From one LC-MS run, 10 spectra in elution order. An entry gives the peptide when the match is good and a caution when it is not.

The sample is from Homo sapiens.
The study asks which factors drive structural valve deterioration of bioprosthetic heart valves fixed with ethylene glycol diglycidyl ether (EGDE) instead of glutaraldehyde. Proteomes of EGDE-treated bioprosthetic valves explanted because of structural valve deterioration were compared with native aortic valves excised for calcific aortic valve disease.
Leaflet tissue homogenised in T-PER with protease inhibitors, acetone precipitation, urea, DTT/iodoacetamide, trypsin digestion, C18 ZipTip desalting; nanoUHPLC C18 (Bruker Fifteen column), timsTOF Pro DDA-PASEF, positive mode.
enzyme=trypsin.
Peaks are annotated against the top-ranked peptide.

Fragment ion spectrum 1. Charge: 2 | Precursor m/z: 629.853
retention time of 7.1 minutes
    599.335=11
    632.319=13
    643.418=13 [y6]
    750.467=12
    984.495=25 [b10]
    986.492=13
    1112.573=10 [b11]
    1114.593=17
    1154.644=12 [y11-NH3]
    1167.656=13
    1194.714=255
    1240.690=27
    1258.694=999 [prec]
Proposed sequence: SGM[+15.9949]APRPSLAKK
Conf.: 65%
Runners-up: SGMAP[+15.9949]RPSLAKK (10%)
Observed mass: 1257.691 Da

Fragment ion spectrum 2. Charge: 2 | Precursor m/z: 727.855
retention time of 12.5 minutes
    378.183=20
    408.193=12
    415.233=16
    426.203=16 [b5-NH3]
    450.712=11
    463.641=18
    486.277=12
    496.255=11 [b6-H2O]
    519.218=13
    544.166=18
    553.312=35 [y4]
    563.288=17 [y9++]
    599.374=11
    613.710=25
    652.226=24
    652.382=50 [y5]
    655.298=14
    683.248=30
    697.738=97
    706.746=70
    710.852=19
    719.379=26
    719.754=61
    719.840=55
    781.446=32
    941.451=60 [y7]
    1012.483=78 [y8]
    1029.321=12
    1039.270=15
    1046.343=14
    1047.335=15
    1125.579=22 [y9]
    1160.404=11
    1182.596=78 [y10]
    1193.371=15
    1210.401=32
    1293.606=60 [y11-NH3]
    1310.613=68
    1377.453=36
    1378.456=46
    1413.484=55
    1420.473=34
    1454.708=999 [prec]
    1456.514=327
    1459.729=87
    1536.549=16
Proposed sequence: GSQGLAC[+57.0215]EVSYRK
Conf.: 99%
Mods: carbamidomethylation on C7
Monoisotopic mass: 1453.6984 Da
Protein match: Complement component C8 beta chain (C8B, P07358)
Observed mass: 1453.695 Da
Peptide ends: one end was not made by the enzyme

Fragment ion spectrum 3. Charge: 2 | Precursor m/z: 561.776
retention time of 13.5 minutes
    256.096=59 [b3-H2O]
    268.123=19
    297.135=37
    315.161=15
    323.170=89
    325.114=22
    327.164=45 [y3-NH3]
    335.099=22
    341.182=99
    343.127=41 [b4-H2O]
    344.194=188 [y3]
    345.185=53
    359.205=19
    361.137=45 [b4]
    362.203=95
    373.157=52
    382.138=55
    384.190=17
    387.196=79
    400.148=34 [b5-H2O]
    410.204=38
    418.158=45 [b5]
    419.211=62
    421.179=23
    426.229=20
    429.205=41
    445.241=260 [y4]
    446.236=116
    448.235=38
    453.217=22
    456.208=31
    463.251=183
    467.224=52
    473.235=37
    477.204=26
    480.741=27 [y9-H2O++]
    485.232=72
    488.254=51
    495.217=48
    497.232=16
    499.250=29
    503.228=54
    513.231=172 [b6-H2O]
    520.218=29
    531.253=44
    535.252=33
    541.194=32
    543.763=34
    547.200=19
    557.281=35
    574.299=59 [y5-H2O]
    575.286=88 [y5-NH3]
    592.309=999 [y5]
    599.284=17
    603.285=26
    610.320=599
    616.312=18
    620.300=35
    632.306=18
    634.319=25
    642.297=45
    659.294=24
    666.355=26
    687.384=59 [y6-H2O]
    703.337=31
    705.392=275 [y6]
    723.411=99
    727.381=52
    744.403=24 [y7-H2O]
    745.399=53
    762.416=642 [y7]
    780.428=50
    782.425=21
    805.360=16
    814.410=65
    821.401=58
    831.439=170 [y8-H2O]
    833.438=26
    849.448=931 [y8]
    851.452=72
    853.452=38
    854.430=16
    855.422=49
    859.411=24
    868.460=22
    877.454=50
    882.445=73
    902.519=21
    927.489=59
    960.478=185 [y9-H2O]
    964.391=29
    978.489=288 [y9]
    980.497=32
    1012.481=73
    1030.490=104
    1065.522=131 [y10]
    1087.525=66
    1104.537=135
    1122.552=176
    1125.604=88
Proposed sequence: GSESGIFTNT[-18.0106]K
Conf.: 65%
Runners-up: GSESGIFT[-18.0106]NTK (20%)
Protein match: Fibrinogen alpha chain (FGA, P02671)
Observed mass: 1121.537 Da

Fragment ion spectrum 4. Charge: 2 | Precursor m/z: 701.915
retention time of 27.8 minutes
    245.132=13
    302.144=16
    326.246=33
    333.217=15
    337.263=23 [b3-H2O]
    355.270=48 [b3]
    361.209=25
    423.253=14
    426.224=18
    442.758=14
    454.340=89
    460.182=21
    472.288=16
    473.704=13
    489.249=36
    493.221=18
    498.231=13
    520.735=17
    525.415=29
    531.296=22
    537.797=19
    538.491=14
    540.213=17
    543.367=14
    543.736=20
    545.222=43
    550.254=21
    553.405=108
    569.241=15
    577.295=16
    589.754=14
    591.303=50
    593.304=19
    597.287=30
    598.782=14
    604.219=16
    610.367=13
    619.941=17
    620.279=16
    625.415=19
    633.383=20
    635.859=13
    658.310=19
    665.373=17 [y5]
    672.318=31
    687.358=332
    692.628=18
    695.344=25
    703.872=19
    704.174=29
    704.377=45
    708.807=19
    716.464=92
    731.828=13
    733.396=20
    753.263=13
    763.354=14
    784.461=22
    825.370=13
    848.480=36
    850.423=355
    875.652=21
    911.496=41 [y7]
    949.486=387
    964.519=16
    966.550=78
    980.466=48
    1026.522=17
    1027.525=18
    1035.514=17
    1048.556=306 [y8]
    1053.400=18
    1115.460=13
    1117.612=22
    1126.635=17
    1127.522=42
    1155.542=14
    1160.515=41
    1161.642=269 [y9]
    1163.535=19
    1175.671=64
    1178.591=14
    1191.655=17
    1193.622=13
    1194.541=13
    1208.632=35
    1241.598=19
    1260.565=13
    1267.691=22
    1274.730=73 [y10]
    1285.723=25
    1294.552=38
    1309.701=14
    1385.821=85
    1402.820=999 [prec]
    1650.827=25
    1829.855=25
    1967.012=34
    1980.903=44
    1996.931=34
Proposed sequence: KLLHVFLLFLC[+57.0215]
Conf.: 90%
Mods: carbamidomethylation on C11
Monoisotopic mass: 1401.8206 Da
Protein match: Complement factor I (CFI, P05156)
Observed mass: 1401.815 Da
Peptide ends: one end was not made by the enzyme

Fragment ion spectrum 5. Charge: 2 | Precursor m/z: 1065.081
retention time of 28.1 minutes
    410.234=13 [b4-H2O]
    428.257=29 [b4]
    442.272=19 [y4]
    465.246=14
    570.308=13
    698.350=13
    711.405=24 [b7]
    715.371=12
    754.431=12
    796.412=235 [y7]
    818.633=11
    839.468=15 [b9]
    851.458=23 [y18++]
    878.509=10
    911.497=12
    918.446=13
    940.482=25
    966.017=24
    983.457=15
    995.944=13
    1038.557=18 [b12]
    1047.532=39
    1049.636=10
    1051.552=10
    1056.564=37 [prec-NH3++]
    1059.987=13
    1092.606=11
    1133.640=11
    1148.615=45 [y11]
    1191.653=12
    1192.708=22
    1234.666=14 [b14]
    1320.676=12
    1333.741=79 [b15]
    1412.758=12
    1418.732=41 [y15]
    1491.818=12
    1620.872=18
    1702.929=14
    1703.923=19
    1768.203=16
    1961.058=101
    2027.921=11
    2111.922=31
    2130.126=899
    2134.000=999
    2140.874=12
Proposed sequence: TVVQPSVGAAAGPVVPPC[+57.0215]PGRI
Conf.: 90%
Mods: carbamidomethylation on C18
Monoisotopic mass: 2128.1463 Da
Protein match: Alpha-2-HS-glycoprotein (AHSG, P02765)
Observed mass: 2128.147 Da
Peptide ends: one end was not made by the enzyme

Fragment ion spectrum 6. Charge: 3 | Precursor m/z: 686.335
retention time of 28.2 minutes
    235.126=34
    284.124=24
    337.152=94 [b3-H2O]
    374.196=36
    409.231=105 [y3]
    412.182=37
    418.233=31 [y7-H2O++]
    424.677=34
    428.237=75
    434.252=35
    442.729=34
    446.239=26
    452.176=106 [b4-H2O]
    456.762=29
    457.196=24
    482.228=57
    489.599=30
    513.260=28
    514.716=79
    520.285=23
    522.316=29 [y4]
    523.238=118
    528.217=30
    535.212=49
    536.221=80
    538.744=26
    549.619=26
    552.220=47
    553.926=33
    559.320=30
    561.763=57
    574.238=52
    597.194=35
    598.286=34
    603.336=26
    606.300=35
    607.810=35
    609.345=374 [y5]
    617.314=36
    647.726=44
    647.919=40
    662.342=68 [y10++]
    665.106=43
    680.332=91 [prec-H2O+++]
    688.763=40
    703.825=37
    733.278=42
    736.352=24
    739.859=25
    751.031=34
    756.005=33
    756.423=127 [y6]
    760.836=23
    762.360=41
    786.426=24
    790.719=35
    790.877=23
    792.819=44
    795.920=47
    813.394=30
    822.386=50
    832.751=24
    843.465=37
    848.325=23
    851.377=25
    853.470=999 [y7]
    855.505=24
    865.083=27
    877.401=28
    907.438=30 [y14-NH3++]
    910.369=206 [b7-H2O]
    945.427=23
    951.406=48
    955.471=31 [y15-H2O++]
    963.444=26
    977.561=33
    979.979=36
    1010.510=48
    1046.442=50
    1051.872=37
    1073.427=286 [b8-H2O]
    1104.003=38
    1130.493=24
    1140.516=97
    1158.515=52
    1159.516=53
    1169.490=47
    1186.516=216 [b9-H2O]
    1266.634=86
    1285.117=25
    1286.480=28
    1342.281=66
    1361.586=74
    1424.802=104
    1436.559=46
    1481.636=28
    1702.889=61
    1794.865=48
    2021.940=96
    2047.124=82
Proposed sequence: EPQDTYH[+57.0215]YLPFSLPHR
Conf.: 35%
Observed mass: 2055.983 Da

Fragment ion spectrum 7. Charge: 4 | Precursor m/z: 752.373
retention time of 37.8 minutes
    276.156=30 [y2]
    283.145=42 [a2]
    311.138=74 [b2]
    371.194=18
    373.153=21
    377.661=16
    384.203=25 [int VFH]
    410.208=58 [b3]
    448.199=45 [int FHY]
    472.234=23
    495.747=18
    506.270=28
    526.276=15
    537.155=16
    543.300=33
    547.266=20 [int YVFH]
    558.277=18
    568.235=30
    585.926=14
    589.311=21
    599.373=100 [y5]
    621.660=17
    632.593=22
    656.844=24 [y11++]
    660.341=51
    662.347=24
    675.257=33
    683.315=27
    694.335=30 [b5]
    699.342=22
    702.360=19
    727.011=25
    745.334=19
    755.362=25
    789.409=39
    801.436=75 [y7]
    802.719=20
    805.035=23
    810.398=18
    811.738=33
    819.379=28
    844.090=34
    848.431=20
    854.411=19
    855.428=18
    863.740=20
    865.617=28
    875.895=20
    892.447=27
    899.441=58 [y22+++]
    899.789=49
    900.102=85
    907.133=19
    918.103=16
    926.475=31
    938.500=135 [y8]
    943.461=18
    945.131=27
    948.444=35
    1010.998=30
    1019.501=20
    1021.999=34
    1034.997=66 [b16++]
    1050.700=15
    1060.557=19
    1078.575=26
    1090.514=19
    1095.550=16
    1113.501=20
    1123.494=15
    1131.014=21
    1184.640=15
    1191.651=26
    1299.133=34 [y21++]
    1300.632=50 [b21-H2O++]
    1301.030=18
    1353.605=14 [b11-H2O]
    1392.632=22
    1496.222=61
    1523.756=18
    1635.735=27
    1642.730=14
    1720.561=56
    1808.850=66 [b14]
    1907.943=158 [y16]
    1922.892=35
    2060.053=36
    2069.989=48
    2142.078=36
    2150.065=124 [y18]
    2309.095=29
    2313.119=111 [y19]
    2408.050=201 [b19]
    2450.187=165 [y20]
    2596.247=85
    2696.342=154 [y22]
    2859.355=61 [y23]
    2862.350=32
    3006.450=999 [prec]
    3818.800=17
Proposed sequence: FYVFHYLETGNHWNIFHSDPLIEK
Conf.: 99%
Mods: none
Monoisotopic mass: 3005.4501 Da
Protein match: Complement C5 (C5, P01031)
Observed mass: 3005.463 Da
Peptide ends: one end was not made by the enzyme

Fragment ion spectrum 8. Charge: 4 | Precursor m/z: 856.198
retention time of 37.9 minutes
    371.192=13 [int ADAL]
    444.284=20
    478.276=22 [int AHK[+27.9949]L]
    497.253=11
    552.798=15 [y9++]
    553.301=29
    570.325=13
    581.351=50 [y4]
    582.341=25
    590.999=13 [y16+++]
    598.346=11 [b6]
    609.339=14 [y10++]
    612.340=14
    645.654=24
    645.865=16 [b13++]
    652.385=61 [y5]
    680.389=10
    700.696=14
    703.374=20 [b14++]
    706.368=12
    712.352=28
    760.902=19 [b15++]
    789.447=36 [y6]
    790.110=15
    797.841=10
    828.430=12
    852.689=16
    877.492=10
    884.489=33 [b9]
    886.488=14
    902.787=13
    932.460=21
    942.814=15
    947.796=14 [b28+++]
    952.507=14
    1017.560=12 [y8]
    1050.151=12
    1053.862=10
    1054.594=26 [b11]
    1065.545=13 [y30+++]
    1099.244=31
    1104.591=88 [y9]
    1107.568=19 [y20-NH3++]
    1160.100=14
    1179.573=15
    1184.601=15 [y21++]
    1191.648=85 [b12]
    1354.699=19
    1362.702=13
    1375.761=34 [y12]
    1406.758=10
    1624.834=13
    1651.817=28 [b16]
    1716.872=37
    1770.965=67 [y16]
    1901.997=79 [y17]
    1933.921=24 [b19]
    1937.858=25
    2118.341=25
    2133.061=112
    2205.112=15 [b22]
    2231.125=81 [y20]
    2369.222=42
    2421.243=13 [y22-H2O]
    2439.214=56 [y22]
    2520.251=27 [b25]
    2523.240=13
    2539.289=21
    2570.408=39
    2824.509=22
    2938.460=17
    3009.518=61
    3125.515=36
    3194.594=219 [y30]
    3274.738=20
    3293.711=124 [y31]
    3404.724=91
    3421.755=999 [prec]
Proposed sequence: KVADALTNAVAHVDDMPNALSALSDLHAHK[+27.9949]LR
Conf.: 85%
Mods: formylation on K30
Monoisotopic mass: 3420.7572 Da
Protein match: Hemoglobin subunit alpha (HBA1, P69905)
Observed mass: 3420.763 Da

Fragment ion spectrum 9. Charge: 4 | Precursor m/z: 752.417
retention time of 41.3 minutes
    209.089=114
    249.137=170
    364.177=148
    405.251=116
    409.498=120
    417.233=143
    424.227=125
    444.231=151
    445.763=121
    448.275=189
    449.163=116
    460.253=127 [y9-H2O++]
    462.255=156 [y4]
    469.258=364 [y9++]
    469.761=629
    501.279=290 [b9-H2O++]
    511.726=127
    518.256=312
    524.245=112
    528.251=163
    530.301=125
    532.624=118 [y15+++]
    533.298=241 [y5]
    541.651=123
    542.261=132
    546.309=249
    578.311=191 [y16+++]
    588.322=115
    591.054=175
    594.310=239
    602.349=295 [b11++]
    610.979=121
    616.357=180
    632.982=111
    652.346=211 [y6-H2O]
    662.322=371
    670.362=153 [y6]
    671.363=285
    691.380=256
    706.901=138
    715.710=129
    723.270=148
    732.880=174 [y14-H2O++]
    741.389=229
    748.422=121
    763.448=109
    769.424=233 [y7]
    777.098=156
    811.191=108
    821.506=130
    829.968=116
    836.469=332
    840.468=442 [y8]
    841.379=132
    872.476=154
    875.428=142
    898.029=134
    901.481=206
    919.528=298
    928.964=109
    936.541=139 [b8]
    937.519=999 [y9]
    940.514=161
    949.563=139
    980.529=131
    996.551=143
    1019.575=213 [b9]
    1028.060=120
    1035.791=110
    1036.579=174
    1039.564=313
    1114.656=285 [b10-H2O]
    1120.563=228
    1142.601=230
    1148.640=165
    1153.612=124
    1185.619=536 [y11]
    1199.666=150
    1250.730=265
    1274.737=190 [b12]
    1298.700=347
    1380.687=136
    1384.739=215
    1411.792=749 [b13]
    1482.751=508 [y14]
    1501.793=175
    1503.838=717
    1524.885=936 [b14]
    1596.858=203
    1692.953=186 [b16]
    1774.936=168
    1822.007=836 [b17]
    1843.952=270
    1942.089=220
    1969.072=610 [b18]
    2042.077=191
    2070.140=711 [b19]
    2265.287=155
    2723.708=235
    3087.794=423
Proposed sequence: LLSHC[+57.0215]LLVT[-18.0106]LAAHLPAEFTPAVHASLDK
Conf.: 85%
Mods: carbamidomethylation on C5 and dehydration on T9
Monoisotopic mass: 3005.6161 Da
Protein match: Hemoglobin subunit alpha (HBA1, P69905)
Observed mass: 3005.639 Da

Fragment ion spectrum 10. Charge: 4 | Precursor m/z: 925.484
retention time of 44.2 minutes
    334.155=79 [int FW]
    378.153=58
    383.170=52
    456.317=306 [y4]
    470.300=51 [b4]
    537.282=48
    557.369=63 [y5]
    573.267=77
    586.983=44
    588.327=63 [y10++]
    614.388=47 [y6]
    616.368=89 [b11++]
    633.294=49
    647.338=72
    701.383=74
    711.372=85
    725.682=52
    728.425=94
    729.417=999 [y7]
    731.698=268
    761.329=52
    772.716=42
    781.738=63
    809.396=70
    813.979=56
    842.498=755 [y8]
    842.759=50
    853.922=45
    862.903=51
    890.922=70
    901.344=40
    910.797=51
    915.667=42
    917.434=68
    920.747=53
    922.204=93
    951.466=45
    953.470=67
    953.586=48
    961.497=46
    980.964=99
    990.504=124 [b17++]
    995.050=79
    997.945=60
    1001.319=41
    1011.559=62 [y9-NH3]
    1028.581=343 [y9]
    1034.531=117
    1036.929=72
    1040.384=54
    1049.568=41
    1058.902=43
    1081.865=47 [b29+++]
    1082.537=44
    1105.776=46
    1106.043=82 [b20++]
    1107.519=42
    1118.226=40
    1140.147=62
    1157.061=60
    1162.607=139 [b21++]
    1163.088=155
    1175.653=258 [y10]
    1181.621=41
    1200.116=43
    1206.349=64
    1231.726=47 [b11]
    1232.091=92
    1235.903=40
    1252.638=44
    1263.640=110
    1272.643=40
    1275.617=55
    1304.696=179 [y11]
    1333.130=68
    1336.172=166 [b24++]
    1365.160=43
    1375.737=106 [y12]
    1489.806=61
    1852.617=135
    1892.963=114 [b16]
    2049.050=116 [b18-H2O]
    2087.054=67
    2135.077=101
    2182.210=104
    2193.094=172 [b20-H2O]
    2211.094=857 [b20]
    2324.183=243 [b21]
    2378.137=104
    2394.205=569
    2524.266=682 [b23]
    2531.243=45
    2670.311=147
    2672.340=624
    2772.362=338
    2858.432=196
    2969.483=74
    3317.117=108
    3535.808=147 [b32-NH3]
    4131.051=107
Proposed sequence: VIEKFPAPVHIC[+57.0215]VSWESSSGIAEFWIN[+0.9840]GTPLVK
Conf.: 90%
Mods: carbamidomethylation on C12 and deamidation on N27
Monoisotopic mass: 3697.8854 Da
Protein match: Serum amyloid P-component (APCS, P02743)
Observed mass: 3697.907 Da